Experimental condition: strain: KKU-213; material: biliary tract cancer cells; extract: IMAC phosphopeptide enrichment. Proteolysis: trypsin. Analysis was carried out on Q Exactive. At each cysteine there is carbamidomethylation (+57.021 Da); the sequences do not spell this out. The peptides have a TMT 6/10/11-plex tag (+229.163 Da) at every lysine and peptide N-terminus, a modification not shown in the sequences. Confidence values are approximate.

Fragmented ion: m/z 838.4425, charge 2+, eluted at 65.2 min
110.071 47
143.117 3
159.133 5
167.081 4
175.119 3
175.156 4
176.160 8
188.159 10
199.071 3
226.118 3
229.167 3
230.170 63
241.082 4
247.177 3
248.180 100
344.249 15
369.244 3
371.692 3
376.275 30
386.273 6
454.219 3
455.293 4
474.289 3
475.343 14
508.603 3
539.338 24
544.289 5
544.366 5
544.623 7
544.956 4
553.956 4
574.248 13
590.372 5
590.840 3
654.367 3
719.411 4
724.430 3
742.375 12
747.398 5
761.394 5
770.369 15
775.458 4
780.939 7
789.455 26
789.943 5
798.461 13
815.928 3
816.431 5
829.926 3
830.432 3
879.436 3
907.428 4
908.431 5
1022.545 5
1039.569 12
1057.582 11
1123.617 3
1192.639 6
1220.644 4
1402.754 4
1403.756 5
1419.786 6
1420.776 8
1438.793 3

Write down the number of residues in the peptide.
Number of residues: 9.

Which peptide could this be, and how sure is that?
RS(+79.97)LNLEDYK
Match confidence: 99%

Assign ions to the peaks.
376.28 [y1]; 539.34 [y2]; 654.37 [y3]; 1123.62 [y7]; 386.27 [b1]; 1192.64 [y8-H3PO4]; 455.29 [b2-H3PO4]; 1039.57 [b7-H3PO4]; 789.46 [prec-H3PO4^2]; 829.93 [prec-NH3^2]; 230.17 [whole tag]; 830.43 [prec-NH3^2+i]